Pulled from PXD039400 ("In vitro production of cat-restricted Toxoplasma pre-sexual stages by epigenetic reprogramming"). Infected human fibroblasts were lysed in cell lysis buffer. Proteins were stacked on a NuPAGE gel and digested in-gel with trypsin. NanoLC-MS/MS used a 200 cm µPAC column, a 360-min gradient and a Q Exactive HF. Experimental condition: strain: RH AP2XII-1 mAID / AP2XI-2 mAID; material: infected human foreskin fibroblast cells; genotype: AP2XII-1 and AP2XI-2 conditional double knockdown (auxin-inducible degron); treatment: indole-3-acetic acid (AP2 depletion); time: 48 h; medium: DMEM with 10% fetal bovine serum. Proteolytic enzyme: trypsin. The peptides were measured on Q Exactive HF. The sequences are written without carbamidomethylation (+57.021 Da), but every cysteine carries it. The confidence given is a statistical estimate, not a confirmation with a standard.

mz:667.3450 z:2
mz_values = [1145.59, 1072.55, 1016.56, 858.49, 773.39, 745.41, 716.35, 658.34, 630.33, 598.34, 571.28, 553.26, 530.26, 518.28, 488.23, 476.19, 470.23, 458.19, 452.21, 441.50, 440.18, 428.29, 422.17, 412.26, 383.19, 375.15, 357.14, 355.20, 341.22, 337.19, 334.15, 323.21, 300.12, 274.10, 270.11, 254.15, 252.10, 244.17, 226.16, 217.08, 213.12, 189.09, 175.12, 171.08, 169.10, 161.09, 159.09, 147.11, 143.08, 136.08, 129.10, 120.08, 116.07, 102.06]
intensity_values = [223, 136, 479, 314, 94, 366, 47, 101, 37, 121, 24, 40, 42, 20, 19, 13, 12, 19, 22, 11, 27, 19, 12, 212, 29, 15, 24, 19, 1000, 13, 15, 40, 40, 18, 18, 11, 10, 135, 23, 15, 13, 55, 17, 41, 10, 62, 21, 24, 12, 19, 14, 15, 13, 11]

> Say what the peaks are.
y1+	147.11
y2+	244.17
y3+	341.22
y4+	412.26
y5+	598.34
y6+	745.41
y7+	858.49
y9+	1016.56
y10+	1145.59
b2+	189.09
b4+	375.15
y1-H2O+	129.10
y2-H2O+	226.16
y3-H2O+	323.21
b2-H2O+	171.08
b3-H2O+	300.12
b4-H2O+	357.14
b5-H2O+	458.19
b6-H2O+	571.28
a2+	161.09
precursor-H2O++	658.34
internal AP	169.10
internal SE	217.08
internal SEG	274.10
internal FW	334.15
internal LFWA	518.28
Imm-E	102.06
Imm-F	120.08
Imm-W	159.09

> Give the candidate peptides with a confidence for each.
TSEGTLFWAPPK (prob. 99%)